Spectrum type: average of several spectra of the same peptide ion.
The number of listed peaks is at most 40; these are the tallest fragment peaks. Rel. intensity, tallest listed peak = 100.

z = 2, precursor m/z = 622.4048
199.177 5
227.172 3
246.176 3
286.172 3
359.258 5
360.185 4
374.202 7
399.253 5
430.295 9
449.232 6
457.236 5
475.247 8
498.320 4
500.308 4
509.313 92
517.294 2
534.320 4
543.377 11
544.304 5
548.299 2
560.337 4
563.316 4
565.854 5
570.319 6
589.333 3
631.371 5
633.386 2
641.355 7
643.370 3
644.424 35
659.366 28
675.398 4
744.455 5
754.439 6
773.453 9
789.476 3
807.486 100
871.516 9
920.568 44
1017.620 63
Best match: LLPLYTLALVK
Conf.: near certain
Modifications: none
Chemical formula: C62H106N12O14
Order taken from the database: V10-K11
Ions assigned: 199.177 a2+; 227.172 b2+; 246.176 y2+; 286.172 TLA internal; 359.258 y3+; 374.202 PLY internal; 399.253 TLAL internal; 430.295 y4+; 449.232 YTLA internal; 475.247 PLYT internal; 500.308 y9-H2O++; 509.313 y9++; 543.377 y5+; 565.854 y10++; 644.424 y6+; 659.366 PLYTLA internal; 789.476 y7-H2O+; 807.486 y7+; 920.568 y8+; 1017.620 y9+

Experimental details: The sample was prepared from Zea mays. Tandem mass spectra were obtained by CID.